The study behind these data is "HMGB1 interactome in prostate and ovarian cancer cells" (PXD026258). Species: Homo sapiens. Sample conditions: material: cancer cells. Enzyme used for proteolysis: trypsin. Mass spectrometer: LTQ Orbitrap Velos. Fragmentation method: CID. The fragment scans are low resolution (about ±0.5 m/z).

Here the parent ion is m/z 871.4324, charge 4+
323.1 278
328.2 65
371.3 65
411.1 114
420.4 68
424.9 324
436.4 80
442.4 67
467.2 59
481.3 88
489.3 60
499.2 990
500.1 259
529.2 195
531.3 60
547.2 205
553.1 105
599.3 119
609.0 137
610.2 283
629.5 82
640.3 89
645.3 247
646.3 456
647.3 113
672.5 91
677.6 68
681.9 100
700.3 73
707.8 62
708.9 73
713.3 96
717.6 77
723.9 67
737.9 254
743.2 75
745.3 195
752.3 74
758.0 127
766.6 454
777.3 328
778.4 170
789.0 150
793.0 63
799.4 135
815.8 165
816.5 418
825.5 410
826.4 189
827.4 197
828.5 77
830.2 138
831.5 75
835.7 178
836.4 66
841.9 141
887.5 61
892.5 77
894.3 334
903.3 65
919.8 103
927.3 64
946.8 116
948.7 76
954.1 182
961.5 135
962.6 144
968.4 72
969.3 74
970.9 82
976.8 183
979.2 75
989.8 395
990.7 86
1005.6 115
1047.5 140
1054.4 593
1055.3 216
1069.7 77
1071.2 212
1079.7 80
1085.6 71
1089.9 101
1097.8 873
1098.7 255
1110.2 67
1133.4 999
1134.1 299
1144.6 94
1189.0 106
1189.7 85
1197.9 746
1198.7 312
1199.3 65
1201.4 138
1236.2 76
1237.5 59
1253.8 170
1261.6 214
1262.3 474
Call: [+26.0157]-FQSSAVMALQEASEAYLVGLFEDTNLCAIHAK
Confidence: long shot
Fragment annotation: 1133.4 is y21^2 | 1097.8 is y20^2 | 1197.9 is y22^2 | 1054.4 is y19^2 | 646.3 is b6 | 766.6 is y14^2 | 989.8 is y18^2 | 777.3 is b7 | 424.9 is b8^2 | 1261.6 is y23^2 or a12 | 547.2 is b5 | 529.2 is b5-H2O | 976.8 is b18^2 | 954.1 is y17^2 | 778.4 is b7 13C | 961.5 is b9 | 946.8 is y26^3 | 647.3 is b6 13C | 1085.6 is y10